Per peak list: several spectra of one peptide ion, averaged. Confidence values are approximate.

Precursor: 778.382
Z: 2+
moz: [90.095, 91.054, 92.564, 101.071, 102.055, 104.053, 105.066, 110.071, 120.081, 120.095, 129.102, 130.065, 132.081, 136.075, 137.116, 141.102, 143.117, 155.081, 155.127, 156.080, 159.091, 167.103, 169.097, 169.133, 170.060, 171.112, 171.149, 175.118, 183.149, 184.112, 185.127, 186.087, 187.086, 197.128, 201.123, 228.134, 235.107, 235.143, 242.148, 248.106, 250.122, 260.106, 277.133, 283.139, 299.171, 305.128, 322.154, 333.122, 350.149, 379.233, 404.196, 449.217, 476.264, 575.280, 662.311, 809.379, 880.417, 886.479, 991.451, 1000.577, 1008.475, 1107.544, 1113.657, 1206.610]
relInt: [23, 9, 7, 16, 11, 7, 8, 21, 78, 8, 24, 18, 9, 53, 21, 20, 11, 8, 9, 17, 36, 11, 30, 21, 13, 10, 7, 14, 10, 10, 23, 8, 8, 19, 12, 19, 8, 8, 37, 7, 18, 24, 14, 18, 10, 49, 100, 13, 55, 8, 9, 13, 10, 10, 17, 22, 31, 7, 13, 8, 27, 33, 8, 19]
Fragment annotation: {"185.127": "y1", "242.148": "y2", "575.280": "y5", "662.311": "y6", "809.379": "y7", "880.417": "y8", "1008.475": "y9", "1107.544": "y10", "1206.610": "y11", "350.149": "b2", "449.217": "b3", "991.451": "y9-NH3", "322.154": "a2", "228.134": "internal VQ", "235.107": "internal FS", "299.171": "internal VQA", "101.071": "immonium Q", "102.055": "immonium E", "120.081": "immonium F", "136.075": "immonium Y", "159.091": "immonium W"}
Best match: WYVVQAFSGFEGR[+10.0083] (confidence 99%)
Modified residues: a heavy SILAC label on R13 | Monoisotopic mass: 1554.7495 Da | Cleavages seen: 9 of 12 | From protein: Transcription termination/antitermination protein NusG (nusG, P0AFG0) | Residues: 9-21 | Residues the ladder does not order: W1-Y2, G9-E11

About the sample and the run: The origin of the sample is Escherichia coli. Method used for fragmentation: HCD.